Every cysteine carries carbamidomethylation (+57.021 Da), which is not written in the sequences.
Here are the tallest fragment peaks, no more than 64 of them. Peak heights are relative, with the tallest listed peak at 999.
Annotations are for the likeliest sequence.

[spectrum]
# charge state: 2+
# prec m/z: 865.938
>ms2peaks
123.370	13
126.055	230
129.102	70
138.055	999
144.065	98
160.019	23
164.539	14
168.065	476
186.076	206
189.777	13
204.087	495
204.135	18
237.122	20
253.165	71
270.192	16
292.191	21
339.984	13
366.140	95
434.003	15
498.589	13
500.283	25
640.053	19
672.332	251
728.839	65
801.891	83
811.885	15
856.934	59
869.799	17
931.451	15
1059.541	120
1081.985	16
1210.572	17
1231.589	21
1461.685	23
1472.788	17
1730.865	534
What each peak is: 129.10 [y(1)-18]; 253.17 [b(2)-17]; 270.19 [b(2)]; 500.28 [b(4)]; 672.33 [b(6)]; 728.84 [b(13)(2+)]; 856.93 [precursor-18(2+)]; 1059.54 [y(9)]; 1231.59 [y(11)]; 1461.69 [y(13)]; 1730.87 [precursor]
Proposed sequence: LRTEGDGVYTLNDKK and a sodium ion in place of a proton (+21.982 Da), position not fixed by the fragments
Match confidence: about even, 40%
Precursor neutral mass: 1729.861 Da

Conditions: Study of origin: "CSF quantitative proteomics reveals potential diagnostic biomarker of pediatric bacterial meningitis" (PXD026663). Species of origin: Homo sapiens. Peptides were generated by digestion with trypsin. Data were collected on Q Exactive. Where isotope peaks gave a fragment's charge, it was converted to its singly charged m/z.